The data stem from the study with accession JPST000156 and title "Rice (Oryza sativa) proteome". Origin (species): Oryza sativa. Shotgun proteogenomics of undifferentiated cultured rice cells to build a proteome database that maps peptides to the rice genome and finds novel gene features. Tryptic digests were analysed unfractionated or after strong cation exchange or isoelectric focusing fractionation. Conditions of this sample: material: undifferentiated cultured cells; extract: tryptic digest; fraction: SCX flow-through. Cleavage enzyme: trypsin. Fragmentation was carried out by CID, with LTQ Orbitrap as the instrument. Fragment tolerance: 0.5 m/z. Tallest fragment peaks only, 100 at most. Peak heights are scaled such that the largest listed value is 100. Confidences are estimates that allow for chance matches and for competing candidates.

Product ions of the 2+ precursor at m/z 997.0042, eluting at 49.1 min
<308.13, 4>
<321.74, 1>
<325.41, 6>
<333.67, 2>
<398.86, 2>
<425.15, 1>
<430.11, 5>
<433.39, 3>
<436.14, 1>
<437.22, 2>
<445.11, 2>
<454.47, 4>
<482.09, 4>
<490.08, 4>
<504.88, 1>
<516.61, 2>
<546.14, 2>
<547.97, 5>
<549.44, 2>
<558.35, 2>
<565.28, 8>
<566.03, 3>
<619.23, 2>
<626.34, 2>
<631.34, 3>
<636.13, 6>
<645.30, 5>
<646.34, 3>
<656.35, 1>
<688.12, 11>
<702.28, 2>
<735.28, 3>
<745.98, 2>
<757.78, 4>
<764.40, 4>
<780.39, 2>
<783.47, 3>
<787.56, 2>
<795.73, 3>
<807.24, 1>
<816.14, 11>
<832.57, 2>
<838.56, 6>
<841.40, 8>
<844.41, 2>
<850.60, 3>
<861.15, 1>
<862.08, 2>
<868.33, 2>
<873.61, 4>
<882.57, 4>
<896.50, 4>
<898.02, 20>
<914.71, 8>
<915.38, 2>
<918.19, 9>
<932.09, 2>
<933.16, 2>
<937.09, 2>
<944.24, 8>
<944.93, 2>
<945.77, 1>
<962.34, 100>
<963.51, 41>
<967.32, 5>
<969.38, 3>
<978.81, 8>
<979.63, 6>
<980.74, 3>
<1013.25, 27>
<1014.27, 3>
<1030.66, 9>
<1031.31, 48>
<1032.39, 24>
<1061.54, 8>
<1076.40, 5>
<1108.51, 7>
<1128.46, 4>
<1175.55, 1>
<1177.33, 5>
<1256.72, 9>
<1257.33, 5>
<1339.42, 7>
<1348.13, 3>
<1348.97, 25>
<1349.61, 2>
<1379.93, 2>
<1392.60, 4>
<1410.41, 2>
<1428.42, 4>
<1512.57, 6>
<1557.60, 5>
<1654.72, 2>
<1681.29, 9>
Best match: VVIGLYGDDVPQTAENFR (near certain, 99%)
Modifications: none; Molecular formula: C89H137N23O29; Bonds covered: 12 of 17; Protein: Peptidyl-prolyl cis-trans isomerase (Os05g0103200, Q75M32); Position in protein: 102-119
Fragment annotation:
- y3, 436.14
- b5, 482.09
- y4, 565.28
- y5, 636.13
- b6, 645.30
- b7, 702.28
- y15++, 841.40
- y16++, 898.02
- y8, 962.34
- y8 isotope, 963.51
- b10-H2O, 1013.25
- b10-H2O isotope, 1014.27
- b10, 1031.31
- b10 isotope, 1032.39
- y9, 1061.54
- b11, 1128.46
- b12, 1256.72
- b15, 1557.60